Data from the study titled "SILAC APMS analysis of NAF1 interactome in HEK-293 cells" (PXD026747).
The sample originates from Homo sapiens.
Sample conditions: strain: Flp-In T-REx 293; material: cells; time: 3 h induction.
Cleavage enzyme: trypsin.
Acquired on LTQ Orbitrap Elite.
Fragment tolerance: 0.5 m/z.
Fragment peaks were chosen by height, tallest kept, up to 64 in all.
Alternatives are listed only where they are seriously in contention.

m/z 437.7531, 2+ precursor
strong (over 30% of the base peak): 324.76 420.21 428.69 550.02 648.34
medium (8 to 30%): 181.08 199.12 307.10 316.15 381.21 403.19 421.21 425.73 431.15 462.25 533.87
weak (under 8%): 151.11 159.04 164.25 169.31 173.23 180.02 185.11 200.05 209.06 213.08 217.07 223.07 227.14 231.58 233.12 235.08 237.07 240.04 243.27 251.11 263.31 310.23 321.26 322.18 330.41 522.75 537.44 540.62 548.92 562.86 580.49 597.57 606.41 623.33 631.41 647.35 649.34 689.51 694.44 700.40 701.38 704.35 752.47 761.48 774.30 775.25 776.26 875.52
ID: LLWHGSR(+6) (near certain, 98%)
PTMs: a heavy SILAC label on R7; Elemental formula: C34[13C]6H61N13O9; Bonds covered: 4 of 6; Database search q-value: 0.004; Observed mass: 873.492 Da; Order not fixed by the main ion series: H4-S6
What each peak is: y(5)(2+) at 324.76, p-18(2+) at 428.69, y(5) at 648.34, y(4) at 462.25, y(6)(2+) at 381.21, y(1) at 181.08, a(2) at 199.12, y(5)-18(2+) or y(5)-17(2+) at 316.15, y(3)-18 at 307.10, y(5) 13C at 649.34, b(2) at 227.14, Imm-W at 159.04, y(2)-17 at 251.11, y(4)(2+) at 231.58, y(6) at 761.48